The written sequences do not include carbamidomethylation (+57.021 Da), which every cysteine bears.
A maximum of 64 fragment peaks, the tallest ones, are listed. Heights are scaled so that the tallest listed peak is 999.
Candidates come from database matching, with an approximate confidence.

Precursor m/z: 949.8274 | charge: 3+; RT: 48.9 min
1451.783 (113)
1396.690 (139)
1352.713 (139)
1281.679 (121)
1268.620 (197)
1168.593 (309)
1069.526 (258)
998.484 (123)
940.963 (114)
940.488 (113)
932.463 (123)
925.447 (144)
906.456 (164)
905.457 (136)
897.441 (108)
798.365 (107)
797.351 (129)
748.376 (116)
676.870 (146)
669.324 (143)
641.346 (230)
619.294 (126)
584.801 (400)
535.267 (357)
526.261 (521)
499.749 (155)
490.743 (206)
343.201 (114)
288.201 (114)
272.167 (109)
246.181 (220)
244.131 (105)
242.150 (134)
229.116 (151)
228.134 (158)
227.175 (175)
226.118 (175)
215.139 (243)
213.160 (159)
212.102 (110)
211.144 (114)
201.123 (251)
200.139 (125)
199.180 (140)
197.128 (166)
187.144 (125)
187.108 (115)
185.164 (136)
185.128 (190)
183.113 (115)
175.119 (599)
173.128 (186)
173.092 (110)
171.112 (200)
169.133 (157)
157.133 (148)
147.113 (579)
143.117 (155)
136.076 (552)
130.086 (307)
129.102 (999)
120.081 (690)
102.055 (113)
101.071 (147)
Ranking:
- SVRPNDEVTAVLAVQTELKECM[Dioxidation]VVK [highly likely, 85%]
- another sequence or form [less likely, 15%]
Modified residues: dioxidation on M22 | Elemental formula: C120H207N33O42S2 | Theoretical neutral mass: 2846.4518 Da | Share of listed intensity explained: 65% | Source protein: Prolactin-inducible protein (PIP, P12273) | Protein positions: 45-69 | Organism: Homo sapiens | Order not shown by the fragments: S1-V2, R3-D6, T16-L18, E20-M22
Identified fragments: imm Q (101.071), imm E (102.055), y1-H2O (129.102), y1-NH3 (130.086), int AV-CO (143.117), y1 (147.113), int LA-CO (157.133), int AV (171.112), int TA (173.092), y3 2+ (173.128), int VT-H2O (183.113), int LA (185.128), int VL-CO (185.164), b2 (187.108), int VQ-CO (200.139), int VT (201.123), int PN (212.102), int VL (213.160), int VQ (228.134), int EV (229.116), y2 (246.181), b9-H2O 2+ (490.743), b9 2+ (499.749), b10-H2O 2+ (526.261), b10 2+ (535.267), b11 2+ (584.801), b12 2+ (641.346), b6 (669.324), y12 2+ (748.376), y6 (797.351), b7 (798.365), b8 (897.441), y7 (925.447), b9 (998.484), b10 (1069.526), b11 (1168.593), y10 (1268.620), b12 (1281.679), b13 (1352.713), y11 (1396.690), b14 (1451.783)

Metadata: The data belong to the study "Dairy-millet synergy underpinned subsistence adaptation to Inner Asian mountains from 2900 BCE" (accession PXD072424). Organism(s): Homo sapiens. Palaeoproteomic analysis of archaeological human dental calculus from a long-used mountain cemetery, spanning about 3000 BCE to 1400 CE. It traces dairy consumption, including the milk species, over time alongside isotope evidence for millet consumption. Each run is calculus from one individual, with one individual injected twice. Experimental condition: material: dental calculus; extract: EDTA demineralization, FASP tryptic digest. Digest: trypsin. The instrument used was Q Exactive HF.